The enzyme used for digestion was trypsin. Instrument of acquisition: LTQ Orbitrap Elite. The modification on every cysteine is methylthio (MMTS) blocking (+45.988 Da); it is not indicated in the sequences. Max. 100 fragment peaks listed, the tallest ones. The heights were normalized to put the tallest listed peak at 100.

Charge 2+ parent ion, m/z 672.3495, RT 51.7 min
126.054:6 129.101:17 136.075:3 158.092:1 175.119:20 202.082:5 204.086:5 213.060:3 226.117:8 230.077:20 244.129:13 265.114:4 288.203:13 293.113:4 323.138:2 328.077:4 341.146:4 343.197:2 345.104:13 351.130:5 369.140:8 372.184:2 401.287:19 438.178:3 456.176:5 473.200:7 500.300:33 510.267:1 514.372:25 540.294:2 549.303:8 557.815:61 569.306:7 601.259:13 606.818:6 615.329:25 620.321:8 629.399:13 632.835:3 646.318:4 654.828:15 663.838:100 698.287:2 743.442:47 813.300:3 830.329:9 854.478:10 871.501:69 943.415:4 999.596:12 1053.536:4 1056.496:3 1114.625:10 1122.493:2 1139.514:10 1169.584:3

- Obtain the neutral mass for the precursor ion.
  1342.684 Da, which is the difference m/z − 1.00728 multiplied by 2.

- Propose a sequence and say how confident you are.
  1. NDDKQNDILLR, 99%

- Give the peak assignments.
  158.092 -> y1-NH3+; 175.119 -> y1+; 202.082 -> a2+; 230.077 -> b2+; 244.129 -> internal DK; 288.203 -> y2+; 328.077 -> b3-NH3+; 345.104 -> b3+; 401.287 -> y3+; 456.176 -> b4-NH3+; 473.200 -> b4+; 500.300 -> y8++; 514.372 -> y4+; 549.303 -> y9-NH3++; 557.815 -> y9++; 601.259 -> b5+; 606.818 -> y10-NH3++; 615.329 -> y10++; 629.399 -> y5+; 663.838 -> p-NH3++; 743.442 -> y6+; 813.300 -> b7-NH3+; 830.329 -> b7+; 854.478 -> y7-NH3+; 871.501 -> y7+; 943.415 -> b8+; 999.596 -> y8+; 1056.496 -> b9+; 1114.625 -> y9+; 1169.584 -> b10+

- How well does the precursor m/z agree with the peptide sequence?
  The error is +0.3 ppm relative to the theoretical m/z of 672.3493.

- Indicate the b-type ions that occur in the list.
  b2, b3, b4, b5, b7, b8, b9 and b10.

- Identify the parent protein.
  WDHD1/CFT4 second beta-propeller domain-containing protein (POCTA_138.1.T1050114, A0A8S1WYR8, Paramecium octaurelia), residues 684 to 694 (other genes whose proteins hold it: 1).